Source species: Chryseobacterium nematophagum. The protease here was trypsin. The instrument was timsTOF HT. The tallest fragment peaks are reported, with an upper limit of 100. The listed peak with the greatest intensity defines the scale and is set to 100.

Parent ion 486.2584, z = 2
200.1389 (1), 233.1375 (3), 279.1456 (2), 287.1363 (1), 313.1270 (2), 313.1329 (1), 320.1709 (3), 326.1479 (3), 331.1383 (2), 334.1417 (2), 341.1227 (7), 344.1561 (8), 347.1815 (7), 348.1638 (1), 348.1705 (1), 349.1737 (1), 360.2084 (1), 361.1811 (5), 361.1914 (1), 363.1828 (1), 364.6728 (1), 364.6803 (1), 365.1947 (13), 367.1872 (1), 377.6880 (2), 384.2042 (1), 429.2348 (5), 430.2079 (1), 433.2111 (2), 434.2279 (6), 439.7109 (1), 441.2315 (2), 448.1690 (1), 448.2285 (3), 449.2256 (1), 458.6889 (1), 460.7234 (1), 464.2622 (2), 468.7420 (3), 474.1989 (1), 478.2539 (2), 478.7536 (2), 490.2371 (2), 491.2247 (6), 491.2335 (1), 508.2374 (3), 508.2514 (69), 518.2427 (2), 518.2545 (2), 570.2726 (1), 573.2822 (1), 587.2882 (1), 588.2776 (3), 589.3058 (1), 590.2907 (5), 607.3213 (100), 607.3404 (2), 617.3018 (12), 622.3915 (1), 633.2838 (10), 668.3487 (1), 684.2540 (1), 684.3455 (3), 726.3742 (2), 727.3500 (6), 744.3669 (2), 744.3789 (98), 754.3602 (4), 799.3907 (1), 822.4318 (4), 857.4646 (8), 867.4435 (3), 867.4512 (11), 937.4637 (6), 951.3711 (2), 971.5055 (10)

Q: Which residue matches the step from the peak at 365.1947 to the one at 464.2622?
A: The gap is 99.0675, which matches valine (V), residue mass 99.0684.

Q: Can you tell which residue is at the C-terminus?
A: R (arginine).

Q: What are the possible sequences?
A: {"NLHVFGER": "very strong"}

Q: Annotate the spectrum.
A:
200.1389  a_2
287.1363  y_2-NH3
334.1417  internal FGE
344.1561  y_3-NH3
347.1815  b_3-H2O
348.1638  b_3-NH3
361.1811  y_3
365.1947  b_3
384.2042  internal HVF
429.2348  y_7^2
433.2111  internal VFGE
464.2622  b_4
490.2371  y_4-H2O
491.2247  y_4-NH3
508.2514  y_4
589.3058  y_5-H2O
590.2907  y_5-NH3
607.3213  y_5
668.3487  b_6
726.3742  y_6-H2O
727.3500  y_6-NH3
744.3789  y_6
857.4646  y_7
971.5055  parent

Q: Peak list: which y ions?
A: y3, y4, y5, y6 and y7.